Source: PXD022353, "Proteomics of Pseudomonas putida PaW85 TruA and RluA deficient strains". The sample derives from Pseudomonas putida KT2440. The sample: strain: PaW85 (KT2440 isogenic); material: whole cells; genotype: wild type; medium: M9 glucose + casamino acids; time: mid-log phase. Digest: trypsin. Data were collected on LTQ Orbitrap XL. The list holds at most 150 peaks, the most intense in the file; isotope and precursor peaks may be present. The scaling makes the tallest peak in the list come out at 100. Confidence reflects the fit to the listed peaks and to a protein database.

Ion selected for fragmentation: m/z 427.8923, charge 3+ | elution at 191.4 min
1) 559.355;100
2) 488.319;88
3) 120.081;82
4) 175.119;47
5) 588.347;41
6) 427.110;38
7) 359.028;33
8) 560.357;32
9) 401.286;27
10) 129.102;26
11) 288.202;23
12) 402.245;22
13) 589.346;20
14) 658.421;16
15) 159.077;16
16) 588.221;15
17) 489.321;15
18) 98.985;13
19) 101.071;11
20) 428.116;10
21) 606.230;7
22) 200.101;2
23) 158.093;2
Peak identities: [(175.119, "y(1) +R"), (288.202, "y(2) +L"), (401.286, "y(3) +L"), (488.319, "y(4) +S"), (559.355, "y(5) +A"), (658.421, "y(6) +V"), (158.093, "y(1)-NH3"), (606.230, "b(6)-H2O"), (159.077, "internal AS"), (120.081, "immonium F"), (489.321, "y(4) M+1"), (560.357, "y(5) M+1")]
Call: GSTC[Carbamidomethyl]AFVASLLR, 0.99
Modifications: carbamidomethylation on C4; Precursor mass error: +0.3 ppm; Matched intensity: 66%; Bonds covered: 6 of 11; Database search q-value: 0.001; Source protein: Dihydrofolate synthase/folylpolyglutamate synthase (folC, Q88LD8); Residues: 55-66; Species: Pseudomonas putida; Measured neutral mass: 1280.655 Da; Residues the ladder does not order: G1-F6